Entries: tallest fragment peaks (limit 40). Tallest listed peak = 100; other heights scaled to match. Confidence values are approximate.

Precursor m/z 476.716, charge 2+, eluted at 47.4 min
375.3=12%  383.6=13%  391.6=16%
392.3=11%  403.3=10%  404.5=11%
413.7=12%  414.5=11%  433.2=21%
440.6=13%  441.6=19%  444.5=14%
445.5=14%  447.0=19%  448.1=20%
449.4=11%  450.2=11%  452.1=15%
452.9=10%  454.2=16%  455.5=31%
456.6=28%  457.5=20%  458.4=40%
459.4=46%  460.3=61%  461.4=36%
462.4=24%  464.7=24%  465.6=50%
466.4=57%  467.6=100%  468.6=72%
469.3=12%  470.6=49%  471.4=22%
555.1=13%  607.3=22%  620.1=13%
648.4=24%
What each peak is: 403.3 (y5), 460.3 (y6), 467.6 (precursor-H2O^2), 607.3 (y7 or b8)
Leading candidate: SGGGSFGGGGGR
Chance of being right: 0.70
Precursor neutral mass: 951.417 Da

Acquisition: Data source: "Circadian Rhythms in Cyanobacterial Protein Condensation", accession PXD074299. Sample: Synechococcus elongatus PCC 7942 = FACHB-805. Sample conditions: strain: PCC 7942; time: dawn; extract: soluble supernatant fraction. The digest was prepared with trypsin. Recorded with CID fragmentation (instrument: Orbitrap Fusion Lumos). Fragments were measured at unit resolution, so match them within 0.5 m/z.